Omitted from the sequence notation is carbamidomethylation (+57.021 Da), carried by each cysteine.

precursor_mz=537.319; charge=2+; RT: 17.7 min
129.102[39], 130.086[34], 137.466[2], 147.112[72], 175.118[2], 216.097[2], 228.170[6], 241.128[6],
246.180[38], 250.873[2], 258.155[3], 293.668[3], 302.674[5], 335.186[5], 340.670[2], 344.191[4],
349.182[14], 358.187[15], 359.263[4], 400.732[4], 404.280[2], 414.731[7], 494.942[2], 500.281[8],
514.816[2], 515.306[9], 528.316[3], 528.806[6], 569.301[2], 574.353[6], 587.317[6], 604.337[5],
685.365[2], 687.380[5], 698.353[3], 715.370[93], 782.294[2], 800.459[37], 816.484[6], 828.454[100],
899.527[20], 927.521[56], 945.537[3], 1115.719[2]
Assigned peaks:
129.102: y(1)-H2O
130.086: y(1)-NH3
147.112: y(1)
216.097: SQ internal
228.170: y(2)-H2O
241.128: b(2)-NH3
246.180: y(2)
258.155: b(2)
349.182: b(6)-H2O 2+
358.187: b(6) 2+
359.263: y(3)
414.731: b(7) 2+
500.281: b(4)
528.316: precursor-H2O 2+
528.806: precursor-NH3 2+
569.301: b(5)-H2O
574.353: y(5)
587.317: b(5)
687.380: a(6)
715.370: b(6)
800.459: a(7)
816.484: y(7)
828.454: b(7)
899.527: a(8)
927.521: b(8)
Likeliest peptide: TRLESQIVK
Assignment confidence: very strong, 99%
Other possibilities: -
Bond coverage: 6 of 8 | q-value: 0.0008 | Protein match: UDP-Glucose Glycoprotein glucosylTransferase (uggt-1, Q9GPA0) | Organism: Caenorhabditis elegans | Measured neutral mass: 1072.623 Da | Residues the ladder does not order: T1-R2, L3-E4

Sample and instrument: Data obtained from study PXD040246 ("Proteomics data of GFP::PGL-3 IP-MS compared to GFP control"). The sample comes from Caenorhabditis elegans. Recorded for this sample: material: embryos; treatment: heat stress (26 °C); extract: GFP-Trap immunoprecipitation. The peptides result from digestion with trypsin. Data were collected with HCD fragmentation on Orbitrap Exploris 480.